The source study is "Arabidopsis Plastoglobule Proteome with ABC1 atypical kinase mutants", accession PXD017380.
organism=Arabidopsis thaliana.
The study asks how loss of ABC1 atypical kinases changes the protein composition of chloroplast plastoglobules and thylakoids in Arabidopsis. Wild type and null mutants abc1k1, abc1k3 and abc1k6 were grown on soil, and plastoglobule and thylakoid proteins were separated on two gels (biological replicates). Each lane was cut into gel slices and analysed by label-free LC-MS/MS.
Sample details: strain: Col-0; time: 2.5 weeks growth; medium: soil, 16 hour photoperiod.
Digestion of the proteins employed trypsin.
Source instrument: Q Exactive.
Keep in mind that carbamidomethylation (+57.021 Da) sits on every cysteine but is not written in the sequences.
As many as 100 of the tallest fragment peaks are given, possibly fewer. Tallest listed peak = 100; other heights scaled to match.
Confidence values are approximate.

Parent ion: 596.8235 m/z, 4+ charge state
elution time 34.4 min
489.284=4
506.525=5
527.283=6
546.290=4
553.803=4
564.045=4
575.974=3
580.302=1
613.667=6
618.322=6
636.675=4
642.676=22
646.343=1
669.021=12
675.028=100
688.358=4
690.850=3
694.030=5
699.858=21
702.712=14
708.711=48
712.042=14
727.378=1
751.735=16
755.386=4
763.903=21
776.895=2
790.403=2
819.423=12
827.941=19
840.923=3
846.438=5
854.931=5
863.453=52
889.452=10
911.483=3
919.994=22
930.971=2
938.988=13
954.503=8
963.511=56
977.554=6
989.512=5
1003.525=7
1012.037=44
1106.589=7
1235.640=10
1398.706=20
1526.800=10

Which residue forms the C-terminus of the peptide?
Lysine (K)

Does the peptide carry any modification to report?
No, none to report.

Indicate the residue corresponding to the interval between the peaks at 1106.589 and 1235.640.
Subtraction gives 129.051, which matches the residue mass of glutamate (E) (129.043).

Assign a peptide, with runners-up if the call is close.
1. LFTPSLAQKYEELYRQNGVK 99%

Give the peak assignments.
[(977.55, "y8"), (489.28, "y8++"), (1106.59, "y9 +E"), (553.80, "y9++"), (1235.64, "y10 +E"), (618.32, "y10++"), (1398.71, "y11 +Y"), (699.86, "y11++"), (1526.80, "y12 +K"), (763.90, "y12++"), (827.94, "y13++ +Q"), (863.45, "y14++ +A"), (575.97, "y14+++"), (919.99, "y15++ +L"), (613.67, "y15+++"), (963.51, "y16++ +S"), (642.68, "y16+++"), (1012.04, "y17++ +P"), (675.03, "y17+++"), (506.53, "y17++++"), (708.71, "y18+++ +T"), (546.29, "b5"), (690.85, "y11-H2O++"), (755.39, "y12-NH3++"), (819.42, "y13-NH3++"), (854.93, "y14-NH3++"), (954.50, "y16-H2O++"), (1003.53, "y17-NH3++"), (911.48, "b15-H2O++")]